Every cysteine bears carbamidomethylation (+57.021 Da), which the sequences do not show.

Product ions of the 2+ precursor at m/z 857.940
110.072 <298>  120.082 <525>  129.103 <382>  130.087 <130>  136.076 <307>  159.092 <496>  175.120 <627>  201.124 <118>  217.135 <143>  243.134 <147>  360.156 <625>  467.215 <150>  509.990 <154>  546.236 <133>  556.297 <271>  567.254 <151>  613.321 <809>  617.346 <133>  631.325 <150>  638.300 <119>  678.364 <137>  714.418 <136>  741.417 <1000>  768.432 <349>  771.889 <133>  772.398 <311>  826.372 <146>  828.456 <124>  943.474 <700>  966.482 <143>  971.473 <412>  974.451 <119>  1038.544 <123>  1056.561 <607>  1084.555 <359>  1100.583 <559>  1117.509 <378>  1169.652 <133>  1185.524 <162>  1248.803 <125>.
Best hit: PFDWLLSDKGPFHR (firm)
Modifications: none
Theoretical neutral mass: 1713.8627 Da
Cleavages seen: 8 of 13
Source protein: BMP/retinoic acid-inducible neural-specific protein 3 (BRINP3, Q76B58)
Species: Homo sapiens
Order not fixed by the main ion series: P1-D3, S7-D8, P11-H13
Fragment assignments: {"110.072": "H immonium", "120.082": "F immonium", "159.092": "W immonium", "175.120": "y1+", "201.124": "LS internal", "217.135": "a2+", "360.156": "b3+", "546.236": "b4+", "556.297": "y4+", "613.321": "y5+", "678.364": "y11++", "741.417": "y6+", "772.398": "b6+", "943.474": "y8+", "974.451": "b8+", "1038.544": "y9-H2O+", "1056.561": "y9+", "1084.555": "b9-H2O+", "1169.652": "y10+"}

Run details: Sampled organism(s): Homo sapiens. Precursors were fragmented using HCD.